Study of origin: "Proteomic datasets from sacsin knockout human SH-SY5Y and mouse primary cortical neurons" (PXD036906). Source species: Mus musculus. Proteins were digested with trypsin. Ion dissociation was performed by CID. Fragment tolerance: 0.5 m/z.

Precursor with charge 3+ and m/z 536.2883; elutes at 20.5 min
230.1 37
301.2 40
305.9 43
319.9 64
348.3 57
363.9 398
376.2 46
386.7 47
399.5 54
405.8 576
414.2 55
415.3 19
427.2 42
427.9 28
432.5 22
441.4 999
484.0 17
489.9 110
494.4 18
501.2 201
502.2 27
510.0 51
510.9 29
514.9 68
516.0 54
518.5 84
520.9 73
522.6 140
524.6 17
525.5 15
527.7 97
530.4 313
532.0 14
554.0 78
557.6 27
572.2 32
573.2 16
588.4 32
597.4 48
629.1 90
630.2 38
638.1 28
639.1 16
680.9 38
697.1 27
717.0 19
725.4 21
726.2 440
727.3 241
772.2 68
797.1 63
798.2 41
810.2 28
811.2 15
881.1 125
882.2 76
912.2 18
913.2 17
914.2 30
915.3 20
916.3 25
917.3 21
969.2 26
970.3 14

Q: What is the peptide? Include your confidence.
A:
1. [+229.1629]-LGTHGDAPGASPAAR (high)

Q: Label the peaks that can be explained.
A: y4 414.2 | y6 +AS 572.2 | y7 +G 629.1 | y8 +P 726.2 | y8++ 363.9 | y11 +GDA 969.2 | b4 638.1 | b6 +GD 810.2 | b6++ 405.8 | b7 +A 881.1 | b7++ 441.4 | b8++ +P 489.9 | b9++ +G 518.5 | b11++ +AS 597.4 | b3 or y5 501.2 | p-H2O+++ 530.4 | y4 isotope 415.3 | y6 isotope 573.2 | y7 isotope 630.2 | y8 isotope 727.3 | b6 isotope 811.2 | b7 isotope 882.2 | y11 isotope 970.3